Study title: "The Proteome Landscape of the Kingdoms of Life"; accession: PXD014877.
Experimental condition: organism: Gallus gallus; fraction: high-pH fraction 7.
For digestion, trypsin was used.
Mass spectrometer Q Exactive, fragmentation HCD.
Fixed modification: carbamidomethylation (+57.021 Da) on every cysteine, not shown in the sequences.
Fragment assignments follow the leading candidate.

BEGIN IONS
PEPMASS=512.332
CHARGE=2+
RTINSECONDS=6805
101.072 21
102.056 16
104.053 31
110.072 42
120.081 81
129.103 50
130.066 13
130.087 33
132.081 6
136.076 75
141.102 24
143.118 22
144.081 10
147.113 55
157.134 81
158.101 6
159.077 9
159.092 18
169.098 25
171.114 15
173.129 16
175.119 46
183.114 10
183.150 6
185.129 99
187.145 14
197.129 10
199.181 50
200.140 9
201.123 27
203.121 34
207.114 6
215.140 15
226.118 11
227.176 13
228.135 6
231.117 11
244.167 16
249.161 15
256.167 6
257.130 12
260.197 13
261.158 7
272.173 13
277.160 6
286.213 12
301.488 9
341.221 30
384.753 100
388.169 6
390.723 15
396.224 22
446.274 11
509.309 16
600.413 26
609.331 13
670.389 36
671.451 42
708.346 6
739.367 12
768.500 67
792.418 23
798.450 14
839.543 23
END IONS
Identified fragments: y1 +K (147.113), y2 +L (260.197), y6 (600.413), y7 +A (671.451), y8 +P (768.500), y8^2 (384.753), y9 +A (839.543), b2 +AL (185.129), b3 +A (256.167), y1-18 (129.103), y1-17 (130.087), a2 (157.134), internal PAG (226.118), internal GGI (228.135), internal GGII (341.221), internal PAGGI (396.224), internal PAGGII (509.309)
Peptide matches:
1) ALAPAGGIILK | 99%
Formula: C48H86N12O12
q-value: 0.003
Protein: Ubiquitin carboxyl-terminal hydrolase 40 (USP40, A0A8V0Y882)